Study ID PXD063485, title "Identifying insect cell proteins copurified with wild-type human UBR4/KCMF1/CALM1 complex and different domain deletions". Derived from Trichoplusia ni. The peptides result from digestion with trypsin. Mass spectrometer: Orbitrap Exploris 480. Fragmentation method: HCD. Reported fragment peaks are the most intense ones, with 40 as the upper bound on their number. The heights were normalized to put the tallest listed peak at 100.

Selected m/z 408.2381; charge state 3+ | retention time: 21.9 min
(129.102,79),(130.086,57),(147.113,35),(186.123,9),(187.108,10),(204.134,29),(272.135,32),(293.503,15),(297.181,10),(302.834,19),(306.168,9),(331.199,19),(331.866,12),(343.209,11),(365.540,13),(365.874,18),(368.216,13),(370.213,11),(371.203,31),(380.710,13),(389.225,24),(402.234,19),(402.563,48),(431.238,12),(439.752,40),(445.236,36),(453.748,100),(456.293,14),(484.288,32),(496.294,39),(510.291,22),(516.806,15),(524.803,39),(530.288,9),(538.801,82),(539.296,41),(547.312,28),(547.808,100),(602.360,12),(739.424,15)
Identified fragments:
129.102,y1-H2O+
130.086,y1-NH3+
147.113,y1+
186.123,y2-H2O+
187.108,y2-NH3+
204.134,y2+
272.135,b2+
343.209,a3+
370.213,y6++
371.203,b3+
380.710,b6-NH3++
389.225,b6++
402.234,precursor-H2O+++
402.563,precursor-NH3+++
445.236,b7-NH3++
453.748,b7++
456.293,a4+
484.288,b4+
510.291,b8++
524.803,y9-H2O++
530.288,b9-NH3++
538.801,b9++
602.360,y5+
739.424,y6+
Peptide: RDVIHREIGK 0.99
Mods: none | Chemical formula: C52H91N19O15 | Monoisotopic mass: 1221.6942 Da | Share of listed intensity explained: 66% | Protein: RNA-binding protein 25 (LOC113506776, A0A7E5WX46) | Measured neutral mass: 1221.692 Da | Order not shown by the fragments: R1-D2